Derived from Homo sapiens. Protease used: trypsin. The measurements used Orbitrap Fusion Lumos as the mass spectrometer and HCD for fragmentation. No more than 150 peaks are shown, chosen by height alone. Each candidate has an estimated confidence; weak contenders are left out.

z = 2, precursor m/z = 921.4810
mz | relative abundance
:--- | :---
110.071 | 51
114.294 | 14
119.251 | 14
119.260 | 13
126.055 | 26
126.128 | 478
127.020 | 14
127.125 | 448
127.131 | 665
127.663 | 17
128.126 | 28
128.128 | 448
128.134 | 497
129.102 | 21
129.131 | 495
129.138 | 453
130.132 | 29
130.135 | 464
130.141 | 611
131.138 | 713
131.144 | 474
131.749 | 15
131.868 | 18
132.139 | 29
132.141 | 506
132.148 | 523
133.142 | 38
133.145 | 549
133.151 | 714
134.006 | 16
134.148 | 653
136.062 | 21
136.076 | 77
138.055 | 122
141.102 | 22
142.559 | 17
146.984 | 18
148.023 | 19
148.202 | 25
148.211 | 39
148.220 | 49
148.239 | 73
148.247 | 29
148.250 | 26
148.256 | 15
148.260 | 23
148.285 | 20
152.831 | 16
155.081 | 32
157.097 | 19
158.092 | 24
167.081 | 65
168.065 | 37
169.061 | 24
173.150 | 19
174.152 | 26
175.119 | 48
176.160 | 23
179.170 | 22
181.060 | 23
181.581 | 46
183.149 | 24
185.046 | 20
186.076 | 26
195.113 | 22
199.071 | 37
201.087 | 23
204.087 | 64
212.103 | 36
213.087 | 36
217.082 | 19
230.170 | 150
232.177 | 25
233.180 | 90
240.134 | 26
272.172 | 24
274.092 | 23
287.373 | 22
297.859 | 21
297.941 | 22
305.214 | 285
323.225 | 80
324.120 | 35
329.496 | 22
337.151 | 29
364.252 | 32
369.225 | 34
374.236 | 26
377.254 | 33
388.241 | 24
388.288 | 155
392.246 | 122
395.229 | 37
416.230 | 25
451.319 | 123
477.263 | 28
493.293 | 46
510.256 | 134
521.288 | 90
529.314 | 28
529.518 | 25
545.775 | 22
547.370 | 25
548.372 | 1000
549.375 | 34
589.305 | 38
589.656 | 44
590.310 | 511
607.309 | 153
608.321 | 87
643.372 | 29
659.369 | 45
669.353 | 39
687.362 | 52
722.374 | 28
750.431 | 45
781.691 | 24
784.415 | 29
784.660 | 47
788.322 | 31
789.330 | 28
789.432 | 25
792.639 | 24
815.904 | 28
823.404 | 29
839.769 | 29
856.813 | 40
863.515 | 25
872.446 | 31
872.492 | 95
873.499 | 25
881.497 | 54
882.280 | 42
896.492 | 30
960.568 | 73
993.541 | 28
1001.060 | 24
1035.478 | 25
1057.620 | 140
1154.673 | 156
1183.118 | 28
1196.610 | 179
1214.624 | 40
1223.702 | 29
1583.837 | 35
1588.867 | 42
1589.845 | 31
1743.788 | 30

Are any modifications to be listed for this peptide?
Yes, the peptide carries a TMTpro tag on the N-terminus, phosphorylation on S3 and a TMTpro tag on K11.

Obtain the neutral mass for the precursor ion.
Taking the proton mass 1.00728 off the m/z and then multiplying by 2 gives 1840.947 Da.

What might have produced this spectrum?
[TMTpro]-SES[Phospho]PPPLSDPK[TMTpro]
Probability: 0.99

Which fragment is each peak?
- tag reporter, 126.128
- tag reporter, 127.125
- tag reporter, 127.131
- tag reporter, 128.126
- tag reporter, 128.128
- tag reporter, 128.134
- tag reporter, 129.131
- tag reporter, 129.138
- tag reporter, 130.132
- tag reporter, 130.135
- tag reporter, 130.141
- tag reporter, 131.138
- tag reporter, 131.144
- tag reporter, 132.139
- tag reporter, 132.141
- tag reporter, 132.148
- tag reporter, 133.142
- tag reporter, 133.145
- tag reporter, 133.151
- tag reporter, 134.148
- internal-PP, 195.113
- internal-DP, 213.087
- cleaved tag, 305.214
- a1, 364.252
- b1, 392.246
- internal-PPLS, 395.229
- y1, 451.319
- a2, 493.293
- internal-PPLSD, 510.256
- b2, 521.288
- y7^2, 529.314
- y2, 548.372
- y2+i, 549.375
- b3-H3PO4, 590.310
- internal-PPPLSD, 607.309
- b4-H3PO4, 687.362
- y4, 750.431
- b5-H3PO4, 784.415
- y5, 863.515
- precursor-H3PO4^2, 872.492
- y6, 960.568
- y7, 1057.620
- y8, 1154.673
- b9-H3PO4, 1196.610
- y9-H3PO4, 1223.702

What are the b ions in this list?
b1 and b2.

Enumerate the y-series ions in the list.
y1, y2, y4, y5, y6, y7 and y8.

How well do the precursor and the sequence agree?
A theoretical m/z of 921.4807 puts the error at +0.3 ppm.

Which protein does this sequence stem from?
Bromodomain-containing protein 3 (BRD3, Q15059), residues 261 to 271.